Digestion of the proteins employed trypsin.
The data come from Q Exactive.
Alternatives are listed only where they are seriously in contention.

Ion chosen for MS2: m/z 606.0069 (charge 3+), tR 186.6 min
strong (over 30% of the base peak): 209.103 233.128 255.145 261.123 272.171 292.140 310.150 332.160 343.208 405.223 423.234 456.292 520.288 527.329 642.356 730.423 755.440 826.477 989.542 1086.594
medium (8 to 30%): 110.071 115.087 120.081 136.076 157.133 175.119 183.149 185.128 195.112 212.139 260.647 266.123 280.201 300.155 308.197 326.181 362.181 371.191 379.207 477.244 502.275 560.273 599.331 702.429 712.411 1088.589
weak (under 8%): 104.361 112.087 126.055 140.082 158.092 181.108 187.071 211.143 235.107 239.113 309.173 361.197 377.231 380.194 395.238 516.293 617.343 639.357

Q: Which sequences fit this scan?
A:
1. AHTLPPLPYALDALAPR | 0.98

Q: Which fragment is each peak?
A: 233.128 is int(PY-CO); 527.329 is y_5; 642.356 is y_6; 730.423 is b_7; 261.123 is int(PY); 826.477 is y_8; 423.234 is b_4; 255.145 is y_2-NH3; 310.150 is b_3; 755.440 is y_7; 209.103 is b_2; 332.160 is int(PYA); 1086.594 is y_10; 520.288 is b_5; 292.140 is b_3-H2O; 343.208 is y_3; 405.223 is b_4-H2O; 989.542 is y_9; 272.171 is y_2; 456.292 is y_4; 175.119 is y_1; 300.155 is int(ALD); 110.071 is H immonium; 308.197 is int(LPP); 136.076 is Y immonium; 712.411 is b_7-H2O; 157.133 is int(AL-CO); 371.191 is int(ALDA); 185.128 is int(AL); 560.273 is int(PYALD); 326.181 is y_3-NH3; 502.275 is b_5-H2O; 702.429 is a_7; 260.647 is b_5++; 195.112 is int(PP); 183.149 is int(LP-CO); 599.331 is b_6-H2O; 239.113 is int(HT); 211.143 is int(LP); 158.092 is y_1-NH3; 617.343 is b_6; 187.071 is int(DA); 309.173 is b_6++; 235.107 is int(YA); 112.087 is R-NH3 immonium; 395.238 is a_4; 181.108 is a_2